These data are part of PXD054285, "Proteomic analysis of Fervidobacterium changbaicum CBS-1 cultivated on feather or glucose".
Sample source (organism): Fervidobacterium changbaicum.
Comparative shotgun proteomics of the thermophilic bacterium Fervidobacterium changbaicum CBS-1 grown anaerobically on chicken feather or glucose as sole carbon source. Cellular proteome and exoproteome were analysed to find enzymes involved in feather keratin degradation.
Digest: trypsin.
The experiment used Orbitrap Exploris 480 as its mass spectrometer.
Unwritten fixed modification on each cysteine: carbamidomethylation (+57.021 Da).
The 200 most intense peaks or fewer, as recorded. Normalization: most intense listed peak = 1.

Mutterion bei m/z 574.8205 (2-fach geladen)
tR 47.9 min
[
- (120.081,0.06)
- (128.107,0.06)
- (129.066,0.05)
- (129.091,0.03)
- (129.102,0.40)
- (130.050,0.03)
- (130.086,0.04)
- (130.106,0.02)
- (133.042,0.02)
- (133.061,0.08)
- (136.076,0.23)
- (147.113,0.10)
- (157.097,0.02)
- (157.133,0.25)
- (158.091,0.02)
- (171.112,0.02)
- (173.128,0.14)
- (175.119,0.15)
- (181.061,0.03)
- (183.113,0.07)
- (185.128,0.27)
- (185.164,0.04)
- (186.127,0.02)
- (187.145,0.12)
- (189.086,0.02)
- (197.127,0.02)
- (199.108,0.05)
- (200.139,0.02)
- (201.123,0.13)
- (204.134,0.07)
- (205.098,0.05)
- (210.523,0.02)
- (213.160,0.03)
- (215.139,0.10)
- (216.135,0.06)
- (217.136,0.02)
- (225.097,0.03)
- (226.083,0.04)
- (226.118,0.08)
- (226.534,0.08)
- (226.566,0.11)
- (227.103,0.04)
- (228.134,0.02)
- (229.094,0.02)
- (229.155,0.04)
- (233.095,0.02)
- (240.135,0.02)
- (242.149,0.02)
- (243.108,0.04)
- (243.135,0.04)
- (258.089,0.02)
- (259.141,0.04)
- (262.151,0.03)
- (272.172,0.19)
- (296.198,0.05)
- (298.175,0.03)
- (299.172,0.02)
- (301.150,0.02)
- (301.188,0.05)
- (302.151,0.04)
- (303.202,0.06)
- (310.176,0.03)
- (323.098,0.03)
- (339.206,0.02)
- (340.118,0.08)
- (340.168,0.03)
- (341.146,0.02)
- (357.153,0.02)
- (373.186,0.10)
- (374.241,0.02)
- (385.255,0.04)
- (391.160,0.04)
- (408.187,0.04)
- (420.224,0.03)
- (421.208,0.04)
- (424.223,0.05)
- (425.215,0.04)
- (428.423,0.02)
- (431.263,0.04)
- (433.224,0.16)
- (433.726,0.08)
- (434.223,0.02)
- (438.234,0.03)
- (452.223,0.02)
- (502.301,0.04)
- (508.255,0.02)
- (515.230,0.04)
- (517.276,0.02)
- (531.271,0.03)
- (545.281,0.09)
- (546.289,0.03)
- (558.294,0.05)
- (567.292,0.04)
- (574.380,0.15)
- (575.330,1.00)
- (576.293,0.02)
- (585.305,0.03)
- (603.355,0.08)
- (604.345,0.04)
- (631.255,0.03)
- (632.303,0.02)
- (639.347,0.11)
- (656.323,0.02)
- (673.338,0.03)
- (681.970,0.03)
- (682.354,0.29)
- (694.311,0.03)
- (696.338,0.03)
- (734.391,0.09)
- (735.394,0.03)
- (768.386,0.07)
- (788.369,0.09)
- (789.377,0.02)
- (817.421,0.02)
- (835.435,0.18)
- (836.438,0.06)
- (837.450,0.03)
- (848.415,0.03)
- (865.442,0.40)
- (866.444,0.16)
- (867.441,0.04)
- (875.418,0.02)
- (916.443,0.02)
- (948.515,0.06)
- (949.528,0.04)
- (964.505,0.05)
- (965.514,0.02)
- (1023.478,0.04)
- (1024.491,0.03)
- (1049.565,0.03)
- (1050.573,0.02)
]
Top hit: VTITMTAGAVGK (0.99)
Formula: C49H89N13O16S
Calculated monoisotopic mass: 1147.6271 Da
Precursor error: -0.6 ppm
Source protein: ABC transporter substrate-binding protein (CBS1_00235, A0ABX5QVM0)
Order not fixed by the main ion series: M5-T6
Peak assignments:
129.102: y1-H2O
130.086: y1-NH3
130.106: y1-H2O iso1
147.113: y1
173.128: a2
183.113: b2-H2O
201.123: b2
204.134: y2
296.198: b3-H2O
303.202: y3
374.241: y4
431.263: y5
502.301: y6
734.391: y8
735.394: y8 iso1
817.421: y9-H2O
835.435: y9
836.438: y9 iso1
948.515: y10
1049.565: y11
1050.573: y11 iso1